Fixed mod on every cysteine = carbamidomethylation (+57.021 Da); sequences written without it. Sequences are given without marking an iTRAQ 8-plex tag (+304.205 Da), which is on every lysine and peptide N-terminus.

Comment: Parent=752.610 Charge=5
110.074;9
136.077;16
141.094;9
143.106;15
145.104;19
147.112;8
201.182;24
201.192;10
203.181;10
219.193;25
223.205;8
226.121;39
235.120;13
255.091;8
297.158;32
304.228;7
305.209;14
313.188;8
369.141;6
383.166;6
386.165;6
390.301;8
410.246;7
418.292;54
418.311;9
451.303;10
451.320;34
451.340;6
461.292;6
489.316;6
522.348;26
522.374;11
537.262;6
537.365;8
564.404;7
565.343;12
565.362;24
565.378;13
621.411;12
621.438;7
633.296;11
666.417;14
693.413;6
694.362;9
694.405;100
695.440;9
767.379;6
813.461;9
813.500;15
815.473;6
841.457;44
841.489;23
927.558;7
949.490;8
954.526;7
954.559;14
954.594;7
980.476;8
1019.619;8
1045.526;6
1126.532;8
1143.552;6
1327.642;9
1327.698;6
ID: LFEFLPQAIQEQLMLERDPHGNVQVAK 0.90
PTMs: only the fixed ones; Calculated monoisotopic mass: 3758.0439 Da; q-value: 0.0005; Protein's organism: Arachis hypogaea
Explained peaks:
694.405 → b3
418.292 → b1
451.320 → y1
522.348 → y2
565.362 → b2
841.489 → b4
954.559 → b5
666.417 → a3
621.411 → y3
110.074 → imm. H
1019.619 → y7
537.365 → a2
313.188 → internal-QAI
390.301 → a1
386.165 → internal-QEQ

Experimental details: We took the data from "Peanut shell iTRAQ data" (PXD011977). The sample derives from Arachis hypogaea. Conditions of this sample: run type: fraction series; material: shell; extract: high-pH reversed-phase peptide fraction; itraq channels: mixed treatment conditions. Digestion enzyme: trypsin. Instrument used: TripleTOF 5600.